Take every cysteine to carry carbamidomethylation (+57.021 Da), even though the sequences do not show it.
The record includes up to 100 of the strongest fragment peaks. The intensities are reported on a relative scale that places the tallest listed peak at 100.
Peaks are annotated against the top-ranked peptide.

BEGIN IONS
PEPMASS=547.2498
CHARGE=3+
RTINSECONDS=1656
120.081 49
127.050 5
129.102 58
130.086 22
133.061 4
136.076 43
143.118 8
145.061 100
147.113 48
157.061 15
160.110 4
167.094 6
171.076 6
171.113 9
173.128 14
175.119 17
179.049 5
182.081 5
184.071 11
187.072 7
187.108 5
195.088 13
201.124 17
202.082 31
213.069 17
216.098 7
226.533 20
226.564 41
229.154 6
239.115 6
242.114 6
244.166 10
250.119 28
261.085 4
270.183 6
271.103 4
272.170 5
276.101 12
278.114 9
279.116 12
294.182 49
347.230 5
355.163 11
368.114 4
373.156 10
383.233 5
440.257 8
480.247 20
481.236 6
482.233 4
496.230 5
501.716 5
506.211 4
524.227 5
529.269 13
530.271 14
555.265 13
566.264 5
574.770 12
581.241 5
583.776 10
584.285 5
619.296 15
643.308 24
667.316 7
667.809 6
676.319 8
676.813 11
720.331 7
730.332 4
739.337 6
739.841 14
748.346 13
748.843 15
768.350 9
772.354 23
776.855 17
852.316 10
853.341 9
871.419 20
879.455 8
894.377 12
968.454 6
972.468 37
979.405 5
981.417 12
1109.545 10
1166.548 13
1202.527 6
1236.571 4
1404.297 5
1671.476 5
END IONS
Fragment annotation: y1 +K = 147.11 | y2 +F = 294.18 | y4 +GE = 480.25 | y5 +Y = 643.31 | y6 +E = 772.35 | y7 +V = 871.42 | y8 +T = 972.47 | y9++ +H = 555.27 | y10 +G = 1166.55 | y10++ = 583.78 | y11++ +A = 619.30 | y12++ +N = 676.32 | y14++ +GS = 748.35 | y15++ +G = 776.86 | b2 +SG = 145.06 | b3 +G = 202.08 | y1-H2O = 129.10 | y1-NH3 = 130.09 | y10-H2O++ = 574.77 | y12-H2O++ = 667.32 | y12-NH3++ = 667.81 | y14-H2O++ = 739.34 | b2-H2O = 127.05 | b3-H2O = 184.07 | b4-H2O = 271.10 | int. GH-CO = 167.09 | int. TV-CO = 173.13 | int. GE = 187.07 | int. GH = 195.09 | int. TV = 201.12 | int. HT = 239.12 | F immonium = 120.08 | Y immonium = 136.08 | y14++ isotope = 748.84
Best hit: SGGSNAGHTVEYGEFK
Reliability: 0.99
Not ruled out: none close
Formula: C70H102N20O26; Precursor mass error: +0.1 ppm; Matched intensity: 59%; Taxon: Fervidobacterium pennivorans; Neutral mass: 1638.728 Da

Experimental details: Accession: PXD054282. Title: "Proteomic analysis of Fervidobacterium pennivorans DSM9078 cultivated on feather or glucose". The biological material was derived from Fervidobacterium pennivorans DSM 9078. Sample conditions: strain: DSM 9078; genome: CP003260. The protease here was trypsin. MS instrument: Orbitrap Exploris 480.